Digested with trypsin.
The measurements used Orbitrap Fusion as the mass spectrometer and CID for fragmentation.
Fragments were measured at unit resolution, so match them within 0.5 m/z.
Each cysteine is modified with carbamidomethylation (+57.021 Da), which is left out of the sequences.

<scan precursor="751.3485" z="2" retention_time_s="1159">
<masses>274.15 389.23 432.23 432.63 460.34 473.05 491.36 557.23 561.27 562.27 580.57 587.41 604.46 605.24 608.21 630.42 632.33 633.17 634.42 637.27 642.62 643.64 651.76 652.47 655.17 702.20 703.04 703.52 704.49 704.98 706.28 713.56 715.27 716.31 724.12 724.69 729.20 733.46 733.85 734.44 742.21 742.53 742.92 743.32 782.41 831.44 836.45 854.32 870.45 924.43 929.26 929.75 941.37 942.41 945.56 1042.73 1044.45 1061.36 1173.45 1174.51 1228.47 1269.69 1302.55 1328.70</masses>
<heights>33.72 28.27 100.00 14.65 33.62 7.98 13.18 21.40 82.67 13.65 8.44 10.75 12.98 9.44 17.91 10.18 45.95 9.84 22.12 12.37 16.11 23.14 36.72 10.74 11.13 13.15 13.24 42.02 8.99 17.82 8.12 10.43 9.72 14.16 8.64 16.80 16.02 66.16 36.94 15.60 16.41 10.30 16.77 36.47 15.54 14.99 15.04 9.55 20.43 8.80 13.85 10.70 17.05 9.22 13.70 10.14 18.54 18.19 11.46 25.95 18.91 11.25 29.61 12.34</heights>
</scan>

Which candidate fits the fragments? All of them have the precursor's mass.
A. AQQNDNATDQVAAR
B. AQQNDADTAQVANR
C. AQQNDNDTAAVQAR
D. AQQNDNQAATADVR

It's D: AQQNDNQAATADVR. Count of matched b and y ions: 10 for A, 9 for B, 9 for C and 19 for D.

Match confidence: high, 99%
Peak labels: y5 561.27; y6 632.33; y7 703.52; y12^2+ 651.76; parent-NH3^2+ 743.32; y2 274.15; y4 460.34; y12 1302.55; y3 389.23; y11 1174.51; b5 557.23; b8 870.45; b12 1228.47; b9 941.37; parent-H2O^2+ 742.21; y8 831.44; y9 945.56; y5 isotope 562.27; y6 isotope 633.17; b9 isotope 942.41; y7 isotope 704.49; b9-NH3 924.43; y9^2+ 473.05